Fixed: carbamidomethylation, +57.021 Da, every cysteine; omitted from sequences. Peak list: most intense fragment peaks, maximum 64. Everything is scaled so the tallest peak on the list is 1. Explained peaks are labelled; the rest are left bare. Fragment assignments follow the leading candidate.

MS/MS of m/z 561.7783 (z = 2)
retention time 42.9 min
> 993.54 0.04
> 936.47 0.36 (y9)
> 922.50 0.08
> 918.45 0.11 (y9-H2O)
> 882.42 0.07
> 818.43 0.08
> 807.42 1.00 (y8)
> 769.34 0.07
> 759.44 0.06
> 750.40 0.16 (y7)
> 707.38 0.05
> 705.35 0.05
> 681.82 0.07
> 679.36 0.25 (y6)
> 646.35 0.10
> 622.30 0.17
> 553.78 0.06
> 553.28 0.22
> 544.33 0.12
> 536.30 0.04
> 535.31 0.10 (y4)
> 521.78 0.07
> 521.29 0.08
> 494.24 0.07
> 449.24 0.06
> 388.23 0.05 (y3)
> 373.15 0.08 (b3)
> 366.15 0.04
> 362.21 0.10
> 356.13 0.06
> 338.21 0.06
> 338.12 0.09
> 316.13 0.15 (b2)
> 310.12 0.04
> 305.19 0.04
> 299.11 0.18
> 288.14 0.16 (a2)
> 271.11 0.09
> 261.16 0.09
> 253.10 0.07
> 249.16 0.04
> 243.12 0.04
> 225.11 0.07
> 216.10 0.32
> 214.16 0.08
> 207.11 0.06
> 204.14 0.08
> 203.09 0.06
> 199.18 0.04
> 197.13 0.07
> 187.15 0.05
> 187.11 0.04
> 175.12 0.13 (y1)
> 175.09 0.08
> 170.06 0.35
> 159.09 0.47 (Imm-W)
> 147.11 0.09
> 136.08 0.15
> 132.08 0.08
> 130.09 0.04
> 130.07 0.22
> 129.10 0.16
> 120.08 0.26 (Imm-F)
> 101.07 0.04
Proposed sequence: WEGAGSFNVR (prob. 0.99)
Modifications: none
Molecular formula: C50H71N15O15
Error: +14.8 ppm
Intensity explained: 42%
Cleavages seen: 7 of 9
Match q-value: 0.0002
Observed mass: 1121.542 Da
Stretches of unproven order: G5-S6, N8-V9
Likely also present: QLLM[+15.9949]GAGFDR (2+, m/z 562.29): 494.24 is y4; 622.30 is y6; 769.34 is y7; 882.42 is y8

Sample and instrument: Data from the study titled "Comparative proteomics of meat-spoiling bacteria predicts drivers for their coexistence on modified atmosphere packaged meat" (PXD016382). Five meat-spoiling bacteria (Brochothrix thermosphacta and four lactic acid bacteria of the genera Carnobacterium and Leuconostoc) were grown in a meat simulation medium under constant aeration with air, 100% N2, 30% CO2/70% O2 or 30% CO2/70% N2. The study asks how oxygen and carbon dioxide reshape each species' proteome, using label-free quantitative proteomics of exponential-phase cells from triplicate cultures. Sample conditions: material: bacterial cells; medium: meat simulation medium; time: exponential growth phase. Peptides were produced with trypsin as the protease. Spectra were recorded on Q Exactive HF-X using HCD fragmentation.